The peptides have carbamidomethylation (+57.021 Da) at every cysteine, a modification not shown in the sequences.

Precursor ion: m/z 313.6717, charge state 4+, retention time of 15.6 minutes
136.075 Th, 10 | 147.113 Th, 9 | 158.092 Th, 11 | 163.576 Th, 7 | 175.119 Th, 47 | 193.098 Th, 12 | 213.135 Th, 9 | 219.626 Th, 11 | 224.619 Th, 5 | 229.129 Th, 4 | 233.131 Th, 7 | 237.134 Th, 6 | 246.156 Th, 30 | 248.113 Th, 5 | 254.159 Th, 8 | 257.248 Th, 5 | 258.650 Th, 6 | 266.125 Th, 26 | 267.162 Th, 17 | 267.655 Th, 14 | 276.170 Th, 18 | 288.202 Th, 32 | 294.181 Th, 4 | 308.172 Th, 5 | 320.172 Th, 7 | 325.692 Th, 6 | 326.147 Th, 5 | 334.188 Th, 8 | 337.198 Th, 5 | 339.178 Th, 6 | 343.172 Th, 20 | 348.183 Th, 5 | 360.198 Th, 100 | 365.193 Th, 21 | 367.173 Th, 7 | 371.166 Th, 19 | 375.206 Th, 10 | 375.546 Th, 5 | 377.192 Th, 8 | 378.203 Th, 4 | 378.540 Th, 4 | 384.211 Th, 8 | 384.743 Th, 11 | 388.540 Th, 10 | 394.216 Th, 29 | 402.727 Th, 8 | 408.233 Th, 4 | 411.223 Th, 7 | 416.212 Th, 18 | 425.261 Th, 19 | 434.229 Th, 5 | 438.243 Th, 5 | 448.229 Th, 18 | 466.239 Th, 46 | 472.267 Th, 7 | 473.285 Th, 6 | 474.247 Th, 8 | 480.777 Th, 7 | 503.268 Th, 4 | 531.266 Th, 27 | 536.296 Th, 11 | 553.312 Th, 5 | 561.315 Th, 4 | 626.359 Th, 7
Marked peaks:
mz,ion
136.075,Imm-Y
158.092,y1-17
175.119,y1
213.135,y3^2
224.619,b4^2
288.202,y2
325.692,y5^2
375.206,y9^3
377.192,GYR internal
394.216,y10^3
402.727,y7^2
408.233,y3-17
425.261,y3
448.229,b4
472.267,y8-17^2
474.247,GYRP internal
480.777,y8^2
536.296,y4-17
Sequence: AGYRPGPQHIR (prob. 99%)
Modifications: none; Formula: C55H86N20O14; Mass error: -4.4 ppm; Matched intensity: 30%; Cleavages seen: 8 of 10; Precursor neutral mass: 1250.658 Da; Stretches of unproven order: P5-G6, P7-Q8

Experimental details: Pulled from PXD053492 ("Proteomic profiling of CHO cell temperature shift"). The sample analysed here came from Cricetulus griseus. Sample details: strain: CHO-K1 (monoclonal antibody producing); material: cells; medium: SFM-II; treatment: 37 °C (no shift). Peptides were produced with trypsin as the protease. The measurements used Orbitrap Eclipse as the mass spectrometer and HCD for fragmentation.